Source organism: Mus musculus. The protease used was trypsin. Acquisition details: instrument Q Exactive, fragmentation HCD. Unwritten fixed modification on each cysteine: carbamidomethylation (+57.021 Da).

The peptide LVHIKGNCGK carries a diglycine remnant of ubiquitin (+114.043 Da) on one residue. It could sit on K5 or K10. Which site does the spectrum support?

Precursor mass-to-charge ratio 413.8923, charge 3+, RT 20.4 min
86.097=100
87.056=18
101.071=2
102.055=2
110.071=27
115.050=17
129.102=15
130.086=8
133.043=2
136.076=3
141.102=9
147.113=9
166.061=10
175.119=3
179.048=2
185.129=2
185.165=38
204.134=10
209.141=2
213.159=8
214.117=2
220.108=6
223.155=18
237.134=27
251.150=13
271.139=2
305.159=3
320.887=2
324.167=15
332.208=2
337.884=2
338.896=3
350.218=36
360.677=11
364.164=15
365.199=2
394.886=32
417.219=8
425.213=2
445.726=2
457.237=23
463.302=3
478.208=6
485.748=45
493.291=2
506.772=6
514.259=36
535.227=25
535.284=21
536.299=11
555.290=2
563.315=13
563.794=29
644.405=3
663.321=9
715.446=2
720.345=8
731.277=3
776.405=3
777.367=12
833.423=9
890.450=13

The modification must be on K5, not on K10, to fit y2 at 204.134, y3 at 364.164 and y5 at 535.227. site: K5 | peptide: LVHIK[GG]GNCGK.

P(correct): 99%
Peak assignments: 86.097 [imm. L/I], 185.165 [a2], 350.218 [b3], 514.259 [y8 2+], 563.794 [y9 2+], 237.134 [int(VH)], 110.071 [imm. H], 535.227 [y5], 223.155 [int(HI-CO)], 87.056 [imm. N], 129.102 [y1-H2O], 364.164 [y3], 251.150 [int(HI)], 890.450 [y7], 777.367 [y6], 204.134 [y2], 147.113 [y1], 213.159 [b2], 130.086 [y1-NH3], 478.208 [y4], 463.302 [b4], 445.726 [y7 2+], 332.208 [b3-H2O], 209.141 [int(VH-CO)], 493.291 [int(HIK[GG])], 133.043 [imm. C(cam)]